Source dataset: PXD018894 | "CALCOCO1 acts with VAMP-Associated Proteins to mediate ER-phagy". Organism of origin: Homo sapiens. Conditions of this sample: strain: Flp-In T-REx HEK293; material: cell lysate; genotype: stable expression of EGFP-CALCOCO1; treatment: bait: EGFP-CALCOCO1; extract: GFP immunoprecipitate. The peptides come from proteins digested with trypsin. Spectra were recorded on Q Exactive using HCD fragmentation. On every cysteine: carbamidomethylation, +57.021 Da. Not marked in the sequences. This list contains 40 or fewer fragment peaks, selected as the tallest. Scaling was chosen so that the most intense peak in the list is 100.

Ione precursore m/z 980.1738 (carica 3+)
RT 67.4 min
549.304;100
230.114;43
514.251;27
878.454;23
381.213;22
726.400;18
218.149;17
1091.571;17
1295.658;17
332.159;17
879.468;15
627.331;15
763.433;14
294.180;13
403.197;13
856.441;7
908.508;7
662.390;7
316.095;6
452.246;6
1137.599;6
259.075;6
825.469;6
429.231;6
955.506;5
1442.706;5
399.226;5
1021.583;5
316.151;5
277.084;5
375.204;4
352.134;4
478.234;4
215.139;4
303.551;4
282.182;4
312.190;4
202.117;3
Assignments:
ion	m/z
a2	202.117
TL internal	215.139
y2	218.149
b2	230.114
EM[Oxidation]-H2O internal	259.075
EM[Oxidation] internal	277.084
LPA internal	282.182
PTL-H2O internal	294.180
PTL internal	312.190
LSD internal	316.151
PAY internal	332.159
M[Oxidation]GF internal	352.134
y3	381.213
PTLS internal	399.226
PAYA internal	403.197
LSDI internal	429.231
y4	452.246
PTLSD internal	514.251
y5	549.304
PTLSDI internal	627.331
y6	662.390
y7	763.433
b8	856.441
y8	878.454
b9	955.506
y10	1091.571
b11-H2O	1137.599
y12	1295.658
y13	1442.706
Sequence: TQPTLSDIVVTLVEM[Oxidation]GFNVDTLPAYAK
Confidence: 99%
Molecular formula: C132H212N30O43S
Calculated mass: 2937.5045 Da
Error: -1.7 ppm
Cleavages seen: 13 of 26
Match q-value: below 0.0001
Neutral mass: 2937.500 Da
Residues whose order the peaks leave open: T1-Q2, P3-I8, V10-E14, G16-F17, N18-V19, A26-K27